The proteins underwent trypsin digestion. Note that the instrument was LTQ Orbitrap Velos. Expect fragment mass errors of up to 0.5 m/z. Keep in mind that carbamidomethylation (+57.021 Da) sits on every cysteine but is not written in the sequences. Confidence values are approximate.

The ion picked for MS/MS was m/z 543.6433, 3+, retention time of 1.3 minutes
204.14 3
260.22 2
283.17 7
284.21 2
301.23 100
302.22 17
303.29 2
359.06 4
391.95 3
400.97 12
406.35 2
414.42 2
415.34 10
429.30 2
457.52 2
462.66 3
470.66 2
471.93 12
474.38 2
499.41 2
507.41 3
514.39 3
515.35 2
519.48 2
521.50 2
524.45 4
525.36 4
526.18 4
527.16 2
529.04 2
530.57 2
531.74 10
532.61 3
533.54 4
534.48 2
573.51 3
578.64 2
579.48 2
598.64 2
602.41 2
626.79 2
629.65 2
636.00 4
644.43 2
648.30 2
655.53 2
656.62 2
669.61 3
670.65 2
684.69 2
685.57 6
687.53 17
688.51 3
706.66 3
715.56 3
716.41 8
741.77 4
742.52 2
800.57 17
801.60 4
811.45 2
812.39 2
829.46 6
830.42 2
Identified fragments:
573.51 → y5
687.53 → y6
800.57 → y7
400.97 → y7^2+
457.52 → y8^2+
514.39 → y9^2+
715.56 → y13^2+
301.23 → b3
716.41 → b7
829.46 → b8
415.34 → b8^2+
471.93 → b9^2+
636.00 → b12^2+
283.17 → b3-H2O
811.45 → b8-H2O
688.51 → y6 13C
801.60 → y7 13C
830.42 → b8 13C
First choice: AQTTAENIINTLVIK
Reliability: likely
Next best: AQTTAENIINTIVIK, long shot
The I/L forms fit the peaks equally well.